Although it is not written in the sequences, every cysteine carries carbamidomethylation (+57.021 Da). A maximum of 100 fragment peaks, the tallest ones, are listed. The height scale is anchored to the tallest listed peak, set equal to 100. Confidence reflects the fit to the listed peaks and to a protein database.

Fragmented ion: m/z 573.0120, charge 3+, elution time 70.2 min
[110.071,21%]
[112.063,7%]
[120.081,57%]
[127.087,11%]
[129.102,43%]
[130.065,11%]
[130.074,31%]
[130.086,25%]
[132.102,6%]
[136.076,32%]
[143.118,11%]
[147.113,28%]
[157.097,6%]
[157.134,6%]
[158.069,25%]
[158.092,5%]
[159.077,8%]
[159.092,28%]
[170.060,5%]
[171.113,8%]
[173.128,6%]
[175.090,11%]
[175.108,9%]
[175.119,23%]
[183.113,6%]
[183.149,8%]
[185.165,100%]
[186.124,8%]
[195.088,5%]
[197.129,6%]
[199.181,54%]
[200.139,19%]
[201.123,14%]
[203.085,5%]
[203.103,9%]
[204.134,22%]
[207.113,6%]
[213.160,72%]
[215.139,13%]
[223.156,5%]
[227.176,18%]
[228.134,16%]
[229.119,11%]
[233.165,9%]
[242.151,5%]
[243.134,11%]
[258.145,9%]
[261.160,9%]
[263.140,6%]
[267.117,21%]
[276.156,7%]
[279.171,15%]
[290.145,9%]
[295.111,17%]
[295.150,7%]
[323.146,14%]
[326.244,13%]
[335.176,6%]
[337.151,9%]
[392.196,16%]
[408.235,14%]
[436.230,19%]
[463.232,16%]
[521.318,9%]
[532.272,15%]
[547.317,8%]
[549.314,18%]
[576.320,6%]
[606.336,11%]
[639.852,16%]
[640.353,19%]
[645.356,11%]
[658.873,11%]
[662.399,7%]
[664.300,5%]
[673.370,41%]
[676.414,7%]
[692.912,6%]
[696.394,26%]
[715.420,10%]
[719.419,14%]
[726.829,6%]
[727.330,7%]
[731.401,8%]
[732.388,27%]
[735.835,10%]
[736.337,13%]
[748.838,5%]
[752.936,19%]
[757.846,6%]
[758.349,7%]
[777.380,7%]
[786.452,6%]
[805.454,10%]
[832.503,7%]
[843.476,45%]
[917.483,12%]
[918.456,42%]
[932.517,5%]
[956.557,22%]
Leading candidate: LVILGAGHIGLPLAGMGK [0.99]
Formula: C79H137N21O19S
Calculated mass: 1716.0120 Da
Precursor mass error: +1.2 ppm
Cleavages seen: 14 of 17
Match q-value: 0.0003
Observed mass: 1716.014 Da
Order taken from the database: L1-V2, G5-G7
Labelled peaks: 185.165 (a2) | 213.160 (b2) | 843.476 (y9) | 129.102 (y1-H2O) | 673.370 (y7) | 147.113 (y1) | 696.394 (y15++) | 130.086 (y1-NH3) | 956.557 (y10) | 204.134 (y2) | 110.071 (imm. H) | 752.936 (y16++) | 640.353 (y14++ 13C) | 639.852 (y14++) | 463.232 (y5) | 392.196 (y4) | 323.146 (internal-GAGH) | 326.244 (b3) | 547.317 (y11++) | 186.124 (y2-H2O) | 335.176 (y3) | 576.320 (y6) | 786.452 (y8) | 242.151 (internal-LGA)

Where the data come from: The protease used was trypsin. MS2 spectra: HCD, acquired on Orbitrap Exploris 480.